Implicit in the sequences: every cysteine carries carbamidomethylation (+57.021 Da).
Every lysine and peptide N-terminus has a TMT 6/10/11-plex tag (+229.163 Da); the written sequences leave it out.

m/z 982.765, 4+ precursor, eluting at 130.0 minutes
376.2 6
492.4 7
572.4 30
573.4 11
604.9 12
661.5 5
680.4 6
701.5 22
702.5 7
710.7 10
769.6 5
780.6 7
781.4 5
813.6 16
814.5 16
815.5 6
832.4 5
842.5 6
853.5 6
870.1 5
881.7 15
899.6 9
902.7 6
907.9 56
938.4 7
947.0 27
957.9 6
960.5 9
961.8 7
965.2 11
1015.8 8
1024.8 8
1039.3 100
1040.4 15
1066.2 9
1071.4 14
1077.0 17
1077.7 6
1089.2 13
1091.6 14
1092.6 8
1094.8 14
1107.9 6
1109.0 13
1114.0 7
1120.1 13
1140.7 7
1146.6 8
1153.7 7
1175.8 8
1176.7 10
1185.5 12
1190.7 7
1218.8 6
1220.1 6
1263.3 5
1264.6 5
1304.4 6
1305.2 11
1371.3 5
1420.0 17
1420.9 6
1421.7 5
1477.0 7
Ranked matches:
1. KPTTDEGTASSEVNATEEMSTLVNYIEPVK (very strong)
Modified residues: only the fixed ones
Molecular formula: C161[13C]12H282N37[15N]3O60S
Intensity explained: 24%
From protein: 1-phosphatidylinositol 4,5-bisphosphate phosphodiesterase beta-3 (PLCB3, Q01970)
Protein positions: 572-601
Protein's organism: Homo sapiens
Fragment ions: 376.2 = y1; 572.4 = y3; 573.4 = y3 isotope; 680.4 = b9 2+; 701.5 = y4; 702.5 = y4 isotope; 881.7 = b13 2+; 960.5 = y6-NH3; 965.2 = b15-H2O 2+; 1024.8 = b16 2+; 1089.2 = b17 2+; 1091.6 = y7; 1092.6 = y7 isotope; 1153.7 = b18 2+; 1190.7 = y8; 1371.3 = y23 2+

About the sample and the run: The material is from Homo sapiens. Sample conditions: fraction: 2. Proteolytic enzyme: trypsin. Fragment spectra were generated by CID and measured on Orbitrap Fusion Lumos. Fragment masses are of low resolution, good to about 0.5 m/z.